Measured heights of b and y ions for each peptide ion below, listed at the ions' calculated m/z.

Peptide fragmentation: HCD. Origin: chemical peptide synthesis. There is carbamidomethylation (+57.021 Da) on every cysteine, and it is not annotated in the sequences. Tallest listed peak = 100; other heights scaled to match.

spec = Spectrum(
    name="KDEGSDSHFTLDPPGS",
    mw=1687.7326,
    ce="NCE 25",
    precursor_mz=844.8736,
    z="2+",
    peaks=[(260.1241,13,"y3+"),(357.1768,100,"y4+"),(472.2038,6,"y5+"),(632.2522,3,"b6+"),(666.7888,8,"b12++"),(686.3356,1,"y7+"),(715.3151,6,"b13++"),(763.8416,4,"b14++"),(792.3522,4,"b15++"),(833.4039,1,"y8+"),(856.3431,3,"b8+"),(1003.4116,4,"b9+"),(1104.4592,2,"b10+"),(1217.5433,4,"b11+"),(1332.5702,31,"b12+"),(1429.6230,1,"b13+")]
)

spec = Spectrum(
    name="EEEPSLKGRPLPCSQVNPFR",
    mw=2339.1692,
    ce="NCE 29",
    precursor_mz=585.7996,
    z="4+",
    peaks=[(175.1190,12,"y1+"),(210.1237,16,"y3++"),(259.0925,6,"b2+"),(267.1452,5,"y4++"),(322.1874,4,"y2+"),(419.2401,86,"y3+"),(490.9260,5,"y12+++"),(533.2831,100,"y4+"),(552.7664,2,"y9++"),(570.2823,3,"b15+++"),(619.3369,5,"y16+++"),(632.3515,49,"y5+"),(651.6877,36,"y17+++"),(667.3591,6,"b12++"),(694.7020,7,"y18+++"),(737.7161,4,"y19+++"),(747.3745,5,"b13++"),(760.4100,14,"y6+"),(764.3961,5,"y13++"),(790.8905,21,"b14++"),(813.3989,3,"b7+"),(828.4435,6,"y14++"),(847.4421,17,"y7+"),(854.9198,12,"b15++")]
)

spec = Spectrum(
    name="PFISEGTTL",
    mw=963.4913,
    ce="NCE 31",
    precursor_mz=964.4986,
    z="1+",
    peaks=[(233.1496,4,"y2+"),(245.1284,100,"b2+"),(358.2125,30,"b3+"),(445.2445,14,"b4+"),(574.2871,12,"b5+"),(607.2933,6,"y6+"),(631.3086,5,"b6+"),(732.3563,4,"b7+"),(833.4039,4,"b8+")]
)

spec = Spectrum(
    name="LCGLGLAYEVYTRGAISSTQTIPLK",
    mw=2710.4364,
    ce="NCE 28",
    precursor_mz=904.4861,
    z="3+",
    peaks=[(147.1128,16,"y1+"),(260.1969,5,"y2+"),(274.1220,43,"b2+"),(331.1435,57,"b3+"),(357.2496,100,"y3+"),(444.2275,9,"b4+"),(470.3337,5,"y4+"),(501.2490,12,"b5+"),(614.3331,7,"b6+"),(685.3702,4,"b7+"),(736.9252,4,"y14++"),(818.4568,8,"y15++"),(848.4335,5,"b8+"),(867.9911,7,"y16++"),(869.4532,4,"b16++"),(932.5124,13,"y17++"),(974.5517,9,"y9+"),(1014.0440,39,"y18++"),(1049.5626,72,"y19++"),(1106.1046,22,"y20++"),(1134.6154,79,"y21++"),(1191.1573,11,"y22++"),(1219.6681,83,"y23++"),(1299.6835,9,"y24++"),(1911.9633,7,"b18+")]
)

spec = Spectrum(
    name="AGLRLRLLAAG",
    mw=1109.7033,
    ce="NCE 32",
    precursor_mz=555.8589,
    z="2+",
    peaks=[(147.0764,100,"y2+"),(218.1135,30,"y3+"),(334.2217,67,"b6++"),(390.7638,17,"b7++"),(398.2510,22,"b4+"),(447.3058,48,"b8++"),(482.8244,57,"b9++"),(491.8297,20,"y9++"),(518.3429,89,"b10++"),(600.3828,24,"y6+"),(667.4362,15,"b6+"),(713.4669,78,"y7+")]
)

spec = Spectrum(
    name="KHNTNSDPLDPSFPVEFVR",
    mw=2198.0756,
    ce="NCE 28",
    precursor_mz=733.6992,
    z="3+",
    peaks=[(175.1190,4,"y1+"),(266.1612,3,"b2+"),(373.7134,20,"y6++"),(380.2041,1,"b3+"),(399.1805,8,"b7++"),(421.2558,4,"y3+"),(447.2476,11,"y7++"),(504.2489,9,"b9++"),(539.2900,48,"y9++"),(550.2984,8,"y4+"),(561.7623,49,"b10++"),(595.2947,3,"b5+"),(596.8035,3,"y10++"),(610.2888,3,"b11++"),(649.3668,7,"y5+"),(653.8047,7,"b12++"),(682.3267,3,"b6+"),(701.8719,5,"y12++"),(727.3389,8,"b13++"),(746.4196,100,"y6+"),(797.3536,38,"b7+"),(893.4880,16,"y7+"),(980.5200,17,"y8+"),(1007.4905,15,"b9+"),(1077.5728,57,"y9+"),(1122.5175,39,"b10+"),(1192.5997,15,"y10+"),(1453.6707,1,"b13+")]
)

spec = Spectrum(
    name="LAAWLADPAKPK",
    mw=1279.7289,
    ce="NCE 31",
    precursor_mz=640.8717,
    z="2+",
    peaks=[(147.1128,19,"y1+"),(185.1284,59,"b2+"),(244.1656,55,"y2+"),(256.1656,40,"b3+"),(372.2605,8,"y3+"),(420.2529,5,"y8++"),(442.2449,43,"b4+"),(513.2925,29,"y9++"),(540.3504,100,"y5+"),(548.8111,33,"y10++"),(555.3289,18,"b5+"),(584.3297,22,"y11++"),(626.3661,5,"b6+"),(655.3774,26,"y6+"),(726.4145,92,"y7+"),(741.3930,12,"b7+"),(839.4985,86,"y8+"),(1025.5779,28,"y9+"),(1096.6150,18,"y10+"),(1167.6521,4,"y11+")]
)

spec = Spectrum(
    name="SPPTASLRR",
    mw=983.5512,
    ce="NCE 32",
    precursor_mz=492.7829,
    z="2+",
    peaks=[(175.1190,50,"y1+"),(185.0921,53,"b2+"),(282.1448,6,"b3+"),(301.6903,2,"y5++"),(331.2201,2,"y2+"),(352.2141,2,"y6++"),(383.1925,2,"b4+"),(400.7405,52,"y7++"),(444.3041,2,"y3+"),(449.2669,100,"y8++"),(454.2296,3,"b5+"),(531.3362,7,"y4+"),(602.3733,8,"y5+"),(654.3457,1,"b7+"),(703.4210,13,"y6+"),(800.4737,73,"y7+"),(810.4468,16,"b8+")]
)